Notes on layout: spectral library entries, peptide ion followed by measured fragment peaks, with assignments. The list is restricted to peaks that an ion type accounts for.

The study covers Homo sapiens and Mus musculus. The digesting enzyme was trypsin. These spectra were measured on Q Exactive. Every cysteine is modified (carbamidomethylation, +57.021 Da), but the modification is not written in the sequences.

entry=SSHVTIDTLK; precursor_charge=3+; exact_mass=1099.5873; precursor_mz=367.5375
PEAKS
110.0717  617 imm. H
129.1025  907 y1-H2O
130.0864  499 y1-NH3
147.1130  1000 y1
247.6216  148 b5-H2O 2+
260.1964  377 y2
294.1196  189 b3-H2O
312.1284  645 b3
324.1670  159 int(SHV)
338.1828  313 int(HVT)
361.2449  355 y3
383.2050  140 a4
411.1987  383 b4
451.2684  274 int(HVTI)
458.2577  263 y4-H2O
476.2733  881 y4
494.2338  456 b5-H2O
512.2438  688 b5
589.3524  125 y5
690.4026  151 y6
Match probability: 99%